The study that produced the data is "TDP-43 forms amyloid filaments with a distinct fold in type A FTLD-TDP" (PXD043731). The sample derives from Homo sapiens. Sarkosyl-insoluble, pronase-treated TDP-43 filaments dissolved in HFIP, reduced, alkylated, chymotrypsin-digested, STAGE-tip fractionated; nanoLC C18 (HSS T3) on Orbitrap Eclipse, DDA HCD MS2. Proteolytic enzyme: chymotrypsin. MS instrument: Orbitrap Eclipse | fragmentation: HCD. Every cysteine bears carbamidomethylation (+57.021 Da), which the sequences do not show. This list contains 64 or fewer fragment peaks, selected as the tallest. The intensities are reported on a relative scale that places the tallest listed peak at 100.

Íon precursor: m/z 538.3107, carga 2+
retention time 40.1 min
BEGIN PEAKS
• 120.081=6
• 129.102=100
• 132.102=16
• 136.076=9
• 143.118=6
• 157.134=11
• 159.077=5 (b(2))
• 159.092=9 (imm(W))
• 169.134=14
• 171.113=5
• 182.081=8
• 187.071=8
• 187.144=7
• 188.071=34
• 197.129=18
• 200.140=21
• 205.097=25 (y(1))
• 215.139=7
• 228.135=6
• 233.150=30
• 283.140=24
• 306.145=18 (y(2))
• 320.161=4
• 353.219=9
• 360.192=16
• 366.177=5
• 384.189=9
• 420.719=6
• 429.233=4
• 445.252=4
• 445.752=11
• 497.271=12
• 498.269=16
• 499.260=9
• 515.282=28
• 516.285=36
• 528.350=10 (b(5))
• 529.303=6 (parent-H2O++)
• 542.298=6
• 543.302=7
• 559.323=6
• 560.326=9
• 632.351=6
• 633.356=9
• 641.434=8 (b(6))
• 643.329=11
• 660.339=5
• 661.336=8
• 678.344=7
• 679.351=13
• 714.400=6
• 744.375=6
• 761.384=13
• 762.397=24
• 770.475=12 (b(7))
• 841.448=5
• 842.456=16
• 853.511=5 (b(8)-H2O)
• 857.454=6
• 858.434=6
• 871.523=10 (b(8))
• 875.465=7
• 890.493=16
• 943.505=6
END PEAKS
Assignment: TGKKIIETW
Est. probability: 90%
Alternative assignments: none in contention
Molecular formula: C50H82N12O14; Theoretical neutral mass: 1074.6073 Da; Share of listed intensity explained: 13%; Cleavages seen: 5 of 8; Protein: Dual specificity protein phosphatase 19 (DUSP19, Q8WTR2); Position in protein: 27-35; Observed mass: 1074.607 Da; Residues whose order the peaks leave open: T1-G2, K3-I5